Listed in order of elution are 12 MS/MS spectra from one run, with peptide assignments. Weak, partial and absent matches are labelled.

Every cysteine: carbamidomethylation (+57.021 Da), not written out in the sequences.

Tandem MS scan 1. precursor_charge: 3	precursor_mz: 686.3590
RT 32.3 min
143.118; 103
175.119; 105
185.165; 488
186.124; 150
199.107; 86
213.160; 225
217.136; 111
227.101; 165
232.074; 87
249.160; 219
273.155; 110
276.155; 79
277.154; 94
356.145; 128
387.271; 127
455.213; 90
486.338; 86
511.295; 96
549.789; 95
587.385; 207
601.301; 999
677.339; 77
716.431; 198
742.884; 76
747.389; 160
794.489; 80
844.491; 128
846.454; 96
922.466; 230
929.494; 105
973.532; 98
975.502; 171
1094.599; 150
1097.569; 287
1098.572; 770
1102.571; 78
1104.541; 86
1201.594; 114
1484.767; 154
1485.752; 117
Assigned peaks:
- y1, 175.119
- a2, 185.165
- b2, 213.160
- y3, 387.271
- y4, 486.338
- y5, 587.385
- y6, 716.431
- y13 2+, 742.884
- y7, 844.491
- y16 2+, 922.466
- y8, 973.532
- y9, 1102.571
- y13, 1484.767
Putative peptide: LVACKPEGVEEQETVLVR as its M+1 isotope
Chance of being right: 0.90
Monoisotopic mass: 2055.0670 Da | Share of listed intensity explained: 31% | Bonds covered: 10 of 17 | Protein's organism: Psylliodes chrysocephalus

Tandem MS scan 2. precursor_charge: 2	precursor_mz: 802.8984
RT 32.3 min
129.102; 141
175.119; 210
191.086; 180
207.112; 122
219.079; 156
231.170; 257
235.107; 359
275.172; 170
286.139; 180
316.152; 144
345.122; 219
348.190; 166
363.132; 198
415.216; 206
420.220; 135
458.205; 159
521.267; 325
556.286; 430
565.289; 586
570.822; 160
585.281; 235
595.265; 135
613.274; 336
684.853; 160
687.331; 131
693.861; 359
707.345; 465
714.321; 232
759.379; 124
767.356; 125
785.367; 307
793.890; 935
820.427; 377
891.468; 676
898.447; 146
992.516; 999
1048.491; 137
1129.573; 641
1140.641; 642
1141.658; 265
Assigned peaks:
- y1, 175.119
- a2, 191.086
- b2, 219.079
- b4-H2O, 345.122
- b4, 363.132
- y4, 420.220
- b5-H2O, 458.205
- y5, 521.267
- y10-H2O 2+, 556.286
- y10 2+, 565.289
- a6, 585.281
- b6-H2O, 595.265
- b6, 613.274
- y13-H2O 2+, 684.853
- y13 2+, 693.861
- y6, 707.345
- b7, 714.321
- y14 2+, 759.379
- b8-H2O, 767.356
- b8, 785.367
- precursor-H2O 2+, 793.890
- y7, 820.427
- y8, 891.468
- b9, 898.447
- y9, 992.516
- y10, 1129.573
Putative peptide: SMGSLHTALWTSGTR
Chance of being right: 0.75

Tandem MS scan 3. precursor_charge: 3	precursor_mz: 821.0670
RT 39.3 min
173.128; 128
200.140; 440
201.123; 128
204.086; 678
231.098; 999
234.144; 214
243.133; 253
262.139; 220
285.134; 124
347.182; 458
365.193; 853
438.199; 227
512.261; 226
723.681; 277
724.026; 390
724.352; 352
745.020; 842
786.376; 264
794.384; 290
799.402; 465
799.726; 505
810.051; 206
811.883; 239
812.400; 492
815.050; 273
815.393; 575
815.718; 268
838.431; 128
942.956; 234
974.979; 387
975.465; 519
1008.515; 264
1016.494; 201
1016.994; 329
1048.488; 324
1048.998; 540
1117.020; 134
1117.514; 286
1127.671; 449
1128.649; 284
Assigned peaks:
- a2, 200.140
- y2, 234.144
- b3-H2O, 347.182
- b3, 365.193
- y4, 438.199
- b4, 512.261
- y21 3+, 745.020
- b15 2+, 811.883
- precursor-NH3 3+, 815.050
- y8, 838.431
- y19-CH4SO 2+, 942.956
- y19 2+, 974.979
- y20-CH4SO 2+, 1016.494
- y20-CH4SO 2+ isotope, 1016.994
- y20 2+, 1048.488
- y20 2+ isotope, 1048.998
- y21 2+, 1117.020
- y21 2+ isotope, 1117.514
Putative peptide: NLHFSNLQCSGGHGLSLSIGM(+15.99)SK as its M+1 isotope
Chance of being right: 0.85
Monoisotopic mass: 2459.1686 Da | Share of listed intensity explained: 44% | Bonds covered: 6 of 22

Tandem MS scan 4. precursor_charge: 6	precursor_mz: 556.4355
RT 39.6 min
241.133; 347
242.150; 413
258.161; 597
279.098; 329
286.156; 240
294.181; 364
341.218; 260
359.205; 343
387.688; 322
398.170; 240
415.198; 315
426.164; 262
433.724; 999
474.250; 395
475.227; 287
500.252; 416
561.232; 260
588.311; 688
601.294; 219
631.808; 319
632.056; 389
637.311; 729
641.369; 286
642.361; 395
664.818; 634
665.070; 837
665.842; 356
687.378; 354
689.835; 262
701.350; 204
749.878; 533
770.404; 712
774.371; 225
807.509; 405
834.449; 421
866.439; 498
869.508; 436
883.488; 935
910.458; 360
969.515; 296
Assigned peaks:
- a2, 258.161
- b2, 286.156
- y6 2+, 387.688
- b3, 415.198
- y4, 474.250
- y13 3+, 500.252
- y10 2+, 601.294
- y5, 637.311
- y12 2+, 701.350
- y13 2+, 749.878
- y6, 774.371
Putative peptide: WVEYVDQQHEHFVHPTVIENAHYMAPR as its M+1 isotope
Chance of being right: 0.90
Monoisotopic mass: 3331.5622 Da | Share of listed intensity explained: 25% | Bonds covered: 8 of 26 | Protein's organism: Psylliodes chrysocephalus

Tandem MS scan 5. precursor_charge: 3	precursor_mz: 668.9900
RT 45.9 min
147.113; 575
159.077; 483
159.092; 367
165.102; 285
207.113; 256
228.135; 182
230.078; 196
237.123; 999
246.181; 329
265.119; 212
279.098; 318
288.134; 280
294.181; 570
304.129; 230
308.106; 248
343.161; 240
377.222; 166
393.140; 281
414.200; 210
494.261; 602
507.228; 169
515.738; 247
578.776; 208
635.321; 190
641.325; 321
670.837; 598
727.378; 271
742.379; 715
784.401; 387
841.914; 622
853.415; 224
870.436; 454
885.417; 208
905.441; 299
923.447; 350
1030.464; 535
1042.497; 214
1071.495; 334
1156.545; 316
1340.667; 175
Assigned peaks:
- y1, 147.113
- b2, 159.077
- internal NL, 228.135
- internal DN, 230.078
- internal TY-CO, 237.123
- y2, 246.181
- internal TY, 265.119
- internal YD, 279.098
- b3-H2O, 304.129
- internal DNL, 343.161
- y3, 377.222
- internal YDN, 393.140
- internal DNLA, 414.200
- y9 2+, 578.776
- y10 2+, 635.321
- y11 2+, 670.837
- y12 2+, 727.378
- y6, 742.379
- y13 2+, 784.401
- y14 2+, 841.914
- y7, 905.441
- y15 2+, 923.447
- y8, 1042.497
- y9, 1156.545
- y11, 1340.667
Putative peptide: GTYDNLAINHYTTYMVK as its M+1 isotope
Chance of being right: 0.99
Monoisotopic mass: 2002.9459 Da | Share of listed intensity explained: 63% | Bonds covered: 13 of 16

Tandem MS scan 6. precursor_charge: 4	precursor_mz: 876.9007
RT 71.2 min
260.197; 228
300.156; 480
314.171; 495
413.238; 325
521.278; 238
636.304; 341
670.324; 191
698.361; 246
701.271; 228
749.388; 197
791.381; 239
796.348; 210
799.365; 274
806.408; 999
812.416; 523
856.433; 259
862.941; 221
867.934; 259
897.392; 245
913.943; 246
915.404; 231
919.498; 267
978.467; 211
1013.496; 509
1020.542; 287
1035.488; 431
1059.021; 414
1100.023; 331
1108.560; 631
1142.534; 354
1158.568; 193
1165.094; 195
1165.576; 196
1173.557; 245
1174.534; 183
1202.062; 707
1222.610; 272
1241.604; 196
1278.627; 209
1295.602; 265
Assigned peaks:
- y2, 260.197
- y4, 521.278
- y5, 636.304
- b7, 701.271
- y6, 749.388
- b8-H2O, 796.348
- y7, 806.408
- y15 2+, 856.433
- b9-H2O, 897.392
- y16 2+, 913.943
- b9, 915.404
- y8, 919.498
- y17 2+, 978.467
- y9, 1020.542
- y18 2+, 1035.488
- y19 2+, 1100.023
- y20 2+, 1173.557
- y21 2+, 1202.062
- y11, 1278.627
Putative peptide: TDNPDGTITWGFENEDGTFKEETLGIDCTIK as its M+1 isotope
Chance of being right: 0.99
Monoisotopic mass: 3502.5722 Da | Share of listed intensity explained: 48% | Bonds covered: 17 of 30 | Protein's organism: Psylliodes chrysocephalus

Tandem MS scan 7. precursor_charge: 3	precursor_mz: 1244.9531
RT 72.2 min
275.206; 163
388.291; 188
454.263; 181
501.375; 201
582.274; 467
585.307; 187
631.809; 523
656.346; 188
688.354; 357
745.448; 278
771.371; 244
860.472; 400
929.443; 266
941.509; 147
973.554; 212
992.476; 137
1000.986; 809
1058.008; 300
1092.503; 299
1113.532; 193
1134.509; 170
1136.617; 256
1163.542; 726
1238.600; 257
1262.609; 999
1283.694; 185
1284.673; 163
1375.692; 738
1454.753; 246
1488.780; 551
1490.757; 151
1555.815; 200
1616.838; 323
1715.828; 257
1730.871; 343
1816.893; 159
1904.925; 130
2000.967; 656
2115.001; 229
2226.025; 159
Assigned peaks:
- y2, 275.206
- y3, 388.291
- b4, 454.263
- y4, 501.375
- b11 2+, 582.274
- b5, 585.307
- b12 2+, 631.809
- b6, 656.346
- b13 2+, 688.354
- y6, 745.448
- b7, 771.371
- y7, 860.472
- b9, 929.443
- y8, 973.554
- y17-NH3 2+, 992.476
- y17 2+, 1000.986
- y18 2+, 1058.008
- b10, 1092.503
- y19-NH3 2+, 1113.532
- y9, 1136.617
- b11, 1163.542
- precursor-NH3 3+, 1238.600
- b12, 1262.609
- y10, 1283.694
- y22 2+, 1284.673
- b13, 1375.692
- y12, 1454.753
- b14, 1488.780
- y13, 1555.815
- b15, 1616.838
- y14, 1715.828
- b16, 1730.871
- y15, 1816.893
- y17, 2000.967
- y18, 2115.001
- y19-NH3, 2226.025
Putative peptide: KPDIMADSAYAVLIQNPSTCTGNFYIDEDILKK as its M+2 isotope
Chance of being right: 0.99
Monoisotopic mass: 3729.8270 Da | Share of listed intensity explained: 95% | Bonds covered: 24 of 32 | Protein's organism: Psylliodes chrysocephalus

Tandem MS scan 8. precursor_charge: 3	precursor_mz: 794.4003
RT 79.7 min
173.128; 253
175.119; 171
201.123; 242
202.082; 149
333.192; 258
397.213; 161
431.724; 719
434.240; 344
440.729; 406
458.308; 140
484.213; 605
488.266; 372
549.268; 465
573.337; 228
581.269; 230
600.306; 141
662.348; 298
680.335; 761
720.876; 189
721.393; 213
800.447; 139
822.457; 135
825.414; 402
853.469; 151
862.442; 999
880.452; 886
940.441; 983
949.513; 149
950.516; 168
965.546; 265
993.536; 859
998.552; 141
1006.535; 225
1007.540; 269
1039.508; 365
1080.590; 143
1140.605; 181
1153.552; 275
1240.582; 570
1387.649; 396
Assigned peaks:
- internal LS-CO, 173.128
- internal LS, 201.123
- internal SN, 202.082
- y2, 333.192
- b7 2+, 397.213
- b8-H2O 2+, 431.724
- y3, 434.240
- b8 2+, 440.729
- b4, 484.213
- b9-H2O 2+, 488.266
- y4, 549.268
- b5, 581.269
- y5, 662.348
- b6, 680.335
- b13 2+, 720.876
- y6, 825.414
- b8-H2O, 862.442
- b8, 880.452
- y7, 940.441
- a9, 965.546
- b9, 993.536
- y8, 1039.508
- b10, 1140.605
- y9, 1153.552
- y10, 1240.582
- y11, 1387.649
Putative peptide: RPDDPVLSIFSNVDYIDTWK as its M+1 isotope
Chance of being right: 0.99
Monoisotopic mass: 2379.1747 Da | Share of listed intensity explained: 83% | Bonds covered: 15 of 19 | Protein's organism: Psylliodes chrysocephalus

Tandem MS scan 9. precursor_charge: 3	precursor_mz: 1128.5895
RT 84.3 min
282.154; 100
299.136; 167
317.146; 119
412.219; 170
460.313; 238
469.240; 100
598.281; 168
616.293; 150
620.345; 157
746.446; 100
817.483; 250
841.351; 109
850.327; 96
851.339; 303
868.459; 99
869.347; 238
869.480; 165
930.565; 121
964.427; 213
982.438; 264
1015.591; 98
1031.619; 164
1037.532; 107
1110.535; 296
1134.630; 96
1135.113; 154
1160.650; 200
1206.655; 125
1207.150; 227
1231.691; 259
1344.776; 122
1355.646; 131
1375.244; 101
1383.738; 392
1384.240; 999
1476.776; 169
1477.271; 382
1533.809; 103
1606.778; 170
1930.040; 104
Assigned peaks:
- b4-H2O, 299.136
- b4, 317.146
- b5-H2O, 412.219
- y4, 460.313
- b6-H2O, 469.240
- b7-H2O, 598.281
- b7, 616.293
- y7, 746.446
- y8, 817.483
- y9, 930.565
- y10, 1031.619
- y21 2+, 1135.113
- y11, 1160.650
- y23 2+, 1207.150
- y12, 1231.691
- y13, 1344.776
- y27-H2O 2+, 1375.244
- y27 2+, 1384.240
- y29 2+, 1477.271
- y30 2+, 1533.809
Putative peptide: SAASLGEPSGIGSPN(+0.98)KPDLMQLAETIAQASSLIK as its M+1 isotope
Chance of being right: 0.45
Other possibilities: SAASLGEPSGIGSPNKPDLMQ(+0.98)LAETIAQASSLIK as its M+1 isotope, probability 0.40
Protein's organism: Psylliodes chrysocephalus

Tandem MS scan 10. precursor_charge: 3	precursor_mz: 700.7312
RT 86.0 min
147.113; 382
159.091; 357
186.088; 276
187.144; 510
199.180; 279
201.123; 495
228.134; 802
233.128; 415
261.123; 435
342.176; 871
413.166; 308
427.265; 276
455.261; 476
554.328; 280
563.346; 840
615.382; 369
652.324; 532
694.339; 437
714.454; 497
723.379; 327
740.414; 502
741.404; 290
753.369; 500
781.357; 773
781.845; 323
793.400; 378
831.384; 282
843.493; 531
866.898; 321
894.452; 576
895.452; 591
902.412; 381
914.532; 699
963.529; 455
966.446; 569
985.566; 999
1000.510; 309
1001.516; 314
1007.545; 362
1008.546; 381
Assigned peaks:
- y1, 147.113
- imm W, 159.091
- y3 2+, 187.144
- b2, 228.134
- internal PY-CO, 233.128
- internal PY, 261.123
- b3, 342.176
- a4, 427.265
- b4, 455.261
- b5, 554.328
- y5, 615.382
- y6, 714.454
- b6-NH3, 723.379
- b6, 740.414
- y7, 843.493
- y8, 914.532
- y9, 985.566
Putative peptide: LNNIVWPYIAAEVQNIIK as its M+2 isotope
Chance of being right: 0.99
Monoisotopic mass: 2097.1623 Da | Share of listed intensity explained: 47% | Bonds covered: 12 of 17 | Protein's organism: Psylliodes chrysocephalus

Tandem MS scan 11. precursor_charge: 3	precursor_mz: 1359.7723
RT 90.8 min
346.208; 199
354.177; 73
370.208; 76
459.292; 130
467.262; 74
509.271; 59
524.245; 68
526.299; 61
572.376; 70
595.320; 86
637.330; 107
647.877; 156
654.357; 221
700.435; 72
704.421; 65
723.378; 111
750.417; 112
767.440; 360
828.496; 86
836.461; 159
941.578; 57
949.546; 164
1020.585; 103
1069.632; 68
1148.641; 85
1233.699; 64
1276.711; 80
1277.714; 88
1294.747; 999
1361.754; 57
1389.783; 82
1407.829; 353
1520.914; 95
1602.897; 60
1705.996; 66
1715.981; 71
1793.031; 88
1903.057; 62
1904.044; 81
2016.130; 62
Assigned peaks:
- y3, 346.208
- internal PQQ, 354.177
- b3, 370.208
- y4, 459.292
- internal LPQQ, 467.262
- y5, 572.376
- internal PQQLQ, 595.320
- b6-NH3, 637.330
- y11 2+, 647.877
- b6, 654.357
- y6, 700.435
- y12 2+, 704.421
- internal PQQLQQ, 723.378
- b7-NH3, 750.417
- b7, 767.440
- y7, 828.496
- y8, 941.578
- y9, 1069.632
- b11, 1233.699
- y11-NH3, 1277.714
- y11, 1294.747
- b12, 1361.754
- y12, 1407.829
- y13, 1520.914
- b14, 1602.897
- y15, 1705.996
- b15, 1715.981
- y16, 1793.031
- y17-NH3, 1904.044
Putative peptide: IQQGQVLPQQLQQLLAQQIQSGQILPQQLQQLLAQK as its M+1 isotope
Chance of being right: 0.95
Monoisotopic mass: 4075.2906 Da | Share of listed intensity explained: 81% | Bonds covered: 19 of 35 | Protein's organism: Psylliodes chrysocephalus

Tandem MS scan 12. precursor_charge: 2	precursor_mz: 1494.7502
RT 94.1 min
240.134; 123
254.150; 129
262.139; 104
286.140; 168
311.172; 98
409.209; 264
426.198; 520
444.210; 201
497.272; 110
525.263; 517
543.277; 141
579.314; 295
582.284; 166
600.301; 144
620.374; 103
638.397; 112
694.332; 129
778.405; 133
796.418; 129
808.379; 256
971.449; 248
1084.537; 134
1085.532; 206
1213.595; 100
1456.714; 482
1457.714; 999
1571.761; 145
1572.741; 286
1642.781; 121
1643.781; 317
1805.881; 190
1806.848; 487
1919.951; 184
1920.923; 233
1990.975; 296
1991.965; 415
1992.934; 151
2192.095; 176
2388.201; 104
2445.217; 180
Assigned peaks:
- internal VGP, 254.150
- y2, 262.139
- b3, 286.140
- y3, 409.209
- b5-H2O, 426.198
- b5, 444.210
- b6-H2O, 525.263
- b6, 543.277
- y5, 579.314
- b7-H2O, 582.284
- b7, 600.301
- y6, 694.332
- b9-H2O, 778.405
- b9, 796.418
- y7, 808.379
- y8, 971.449
- y9, 1084.537
- y9 isotope, 1085.532
- y22-NH3 2+, 1213.595
- y12, 1456.714
- y12 isotope, 1457.714
- y13, 1571.761
- y14, 1642.781
- y14 isotope, 1643.781
Putative peptide: DAVGTVGPVSIAIYADPFQLYNDGIFDK as its M+3 isotope
Chance of being right: 0.60
Other possibilities: DAVGTVGPVSIAIYADPFQ(+0.98)LYNDGIFDK as its M+2 isotope, probability 0.35
Either deamidation, or the instrument picked a heavier isotope.
Protein's organism: Psylliodes chrysocephalus

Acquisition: The sample analysed here came from Psylliodes chrysocephalus. Sample conditions: material: whole body, adult females (pool of 4). The digestion used trypsin. Recorded with HCD fragmentation (instrument: Q Exactive).